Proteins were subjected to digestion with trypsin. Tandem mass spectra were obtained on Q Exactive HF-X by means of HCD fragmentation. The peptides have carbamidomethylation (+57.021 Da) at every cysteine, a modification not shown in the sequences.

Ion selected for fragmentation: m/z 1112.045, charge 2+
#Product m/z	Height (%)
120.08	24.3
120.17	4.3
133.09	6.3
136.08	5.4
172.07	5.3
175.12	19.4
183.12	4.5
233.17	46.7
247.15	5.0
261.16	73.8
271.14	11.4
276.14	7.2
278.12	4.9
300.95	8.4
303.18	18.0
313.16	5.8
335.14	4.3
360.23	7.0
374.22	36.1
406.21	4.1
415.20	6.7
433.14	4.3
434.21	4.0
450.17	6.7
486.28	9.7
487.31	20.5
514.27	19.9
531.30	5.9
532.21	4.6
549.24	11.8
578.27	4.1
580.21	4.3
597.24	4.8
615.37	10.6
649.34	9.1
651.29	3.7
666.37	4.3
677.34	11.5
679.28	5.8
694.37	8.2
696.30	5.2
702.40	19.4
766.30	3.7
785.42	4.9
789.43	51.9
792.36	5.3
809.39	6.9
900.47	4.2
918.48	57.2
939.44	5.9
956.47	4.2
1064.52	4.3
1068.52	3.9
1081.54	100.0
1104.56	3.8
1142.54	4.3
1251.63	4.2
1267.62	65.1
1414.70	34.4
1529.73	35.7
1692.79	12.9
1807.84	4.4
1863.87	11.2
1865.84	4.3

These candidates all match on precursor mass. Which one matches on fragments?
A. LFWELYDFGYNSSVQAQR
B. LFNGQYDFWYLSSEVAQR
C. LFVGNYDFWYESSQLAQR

Option: C; peptide: LFVGNYDFWYESSQLAQR. The b and y ion matches total 4 for A, 4 for B and 19 for C.

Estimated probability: 0.99
Peak identities: 120.08 is immonium F, 136.08 is immonium Y, 172.07 is internal GN, 175.12 is y1, 233.17 is a2, 247.15 is internal FV, 261.16 is b2, 271.14 is internal VGN, 278.12 is internal NY, 303.18 is y2, 335.14 is internal GNY, 360.23 is b3, 374.22 is y3, 434.21 is internal VGNY, 450.17 is internal GNYD, 487.31 is y4, 514.27 is b5-NH3, 531.30 is b5, 615.37 is y5, 666.37 is a6, 677.34 is b6-NH3, 694.37 is b6, 702.40 is y6, 789.43 is y7, 809.39 is b7, 900.47 is y8-H2O, 918.48 is y8, 939.44 is b8-NH3, 956.47 is b8, 1064.52 is y9-NH3, 1081.54 is y9, 1267.62 is y10, 1414.70 is y11, 1529.73 is y12, 1692.79 is y13, 1863.87 is y15